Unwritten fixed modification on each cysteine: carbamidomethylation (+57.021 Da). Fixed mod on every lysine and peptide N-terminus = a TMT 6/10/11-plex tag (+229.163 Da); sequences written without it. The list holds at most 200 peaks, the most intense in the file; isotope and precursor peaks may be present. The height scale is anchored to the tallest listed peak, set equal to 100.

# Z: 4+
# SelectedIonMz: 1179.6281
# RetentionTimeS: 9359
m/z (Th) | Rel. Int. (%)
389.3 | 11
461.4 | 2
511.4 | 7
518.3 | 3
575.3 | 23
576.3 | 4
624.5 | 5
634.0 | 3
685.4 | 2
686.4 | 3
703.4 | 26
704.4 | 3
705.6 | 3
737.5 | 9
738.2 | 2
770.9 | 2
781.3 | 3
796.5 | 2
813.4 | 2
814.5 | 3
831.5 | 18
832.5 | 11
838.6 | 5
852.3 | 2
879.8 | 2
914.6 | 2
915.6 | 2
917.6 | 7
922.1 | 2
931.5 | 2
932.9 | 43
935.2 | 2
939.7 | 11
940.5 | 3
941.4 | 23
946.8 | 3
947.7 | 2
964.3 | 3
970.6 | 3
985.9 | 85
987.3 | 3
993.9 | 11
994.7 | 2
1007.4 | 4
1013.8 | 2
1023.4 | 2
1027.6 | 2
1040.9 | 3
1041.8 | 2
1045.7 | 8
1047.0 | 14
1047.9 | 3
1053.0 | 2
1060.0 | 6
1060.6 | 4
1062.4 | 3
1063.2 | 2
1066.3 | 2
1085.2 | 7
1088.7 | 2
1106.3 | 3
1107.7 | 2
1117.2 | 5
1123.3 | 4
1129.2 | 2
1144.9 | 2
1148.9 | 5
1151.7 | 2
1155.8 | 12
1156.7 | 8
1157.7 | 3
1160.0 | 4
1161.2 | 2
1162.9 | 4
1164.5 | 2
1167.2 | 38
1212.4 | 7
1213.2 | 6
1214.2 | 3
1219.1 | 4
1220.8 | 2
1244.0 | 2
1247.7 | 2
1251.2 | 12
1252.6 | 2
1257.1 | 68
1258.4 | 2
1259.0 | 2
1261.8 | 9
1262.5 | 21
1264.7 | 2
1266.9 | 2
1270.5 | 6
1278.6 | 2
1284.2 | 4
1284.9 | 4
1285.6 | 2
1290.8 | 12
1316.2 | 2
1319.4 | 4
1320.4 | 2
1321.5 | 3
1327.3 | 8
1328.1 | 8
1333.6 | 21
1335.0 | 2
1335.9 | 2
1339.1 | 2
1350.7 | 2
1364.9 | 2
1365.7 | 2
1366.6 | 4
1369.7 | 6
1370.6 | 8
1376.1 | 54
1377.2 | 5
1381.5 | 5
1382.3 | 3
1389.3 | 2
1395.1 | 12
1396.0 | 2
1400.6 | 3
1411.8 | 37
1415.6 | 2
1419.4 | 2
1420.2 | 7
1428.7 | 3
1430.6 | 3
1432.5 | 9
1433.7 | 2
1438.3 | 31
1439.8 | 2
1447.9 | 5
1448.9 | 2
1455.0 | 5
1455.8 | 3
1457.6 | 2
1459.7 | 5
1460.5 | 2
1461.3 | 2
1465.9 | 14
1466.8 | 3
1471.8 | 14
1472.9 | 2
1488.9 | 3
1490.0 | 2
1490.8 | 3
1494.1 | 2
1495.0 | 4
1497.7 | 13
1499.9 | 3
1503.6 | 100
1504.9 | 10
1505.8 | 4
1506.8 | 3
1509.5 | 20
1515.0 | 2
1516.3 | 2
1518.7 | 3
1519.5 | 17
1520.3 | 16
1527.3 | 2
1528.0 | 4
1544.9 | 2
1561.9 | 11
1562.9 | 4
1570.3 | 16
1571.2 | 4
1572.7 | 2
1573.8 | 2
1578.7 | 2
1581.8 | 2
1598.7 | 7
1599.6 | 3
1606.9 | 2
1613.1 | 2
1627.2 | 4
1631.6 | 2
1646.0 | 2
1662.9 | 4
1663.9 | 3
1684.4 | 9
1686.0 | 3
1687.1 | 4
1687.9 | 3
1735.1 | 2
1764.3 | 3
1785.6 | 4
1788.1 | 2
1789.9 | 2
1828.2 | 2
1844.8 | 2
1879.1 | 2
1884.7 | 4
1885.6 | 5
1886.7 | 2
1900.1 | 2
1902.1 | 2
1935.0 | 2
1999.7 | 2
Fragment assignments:
389.3  y_3
518.3  y_4
575.3  y_5
703.4  y_6
831.5  y_7
932.9  y_8
1045.7  y_9
1333.6  y_11
1561.9  y_14
1662.9  y_15
511.4  b_3
624.5  b_4
737.5  b_5
838.6  b_6
939.7  b_7
1266.9  b_10
993.9  b_14 2+
576.3  y_5 isotope
704.4  y_6 isotope
832.5  y_7 isotope
1562.9  y_14 isotope
1663.9  y_15 isotope
Leading candidate: APILITTPMVQSM[+15.9949]KPGSVIVDLASETGGNCQLTQQGETIR - 0.60 or APILITTPM[+15.9949]VQSMKPGSVIVDLASETGGNCQLTQQGETIR - 0.35
Localization is not certain.
Species: Paratrimastix pyriformis
Neutral mass: 4714.483 Da

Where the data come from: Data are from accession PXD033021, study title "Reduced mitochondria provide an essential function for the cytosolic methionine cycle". The sample derives from Paratrimastix pyriformis. Recorded for this sample: material: cells; tmt channels: differential centrifugation subcellular fractions (LOPIT). Digestion of the proteins employed trypsin. Spectra from Orbitrap Fusion, fragmentation method CID. The fragment scans are low resolution (about ±0.5 m/z).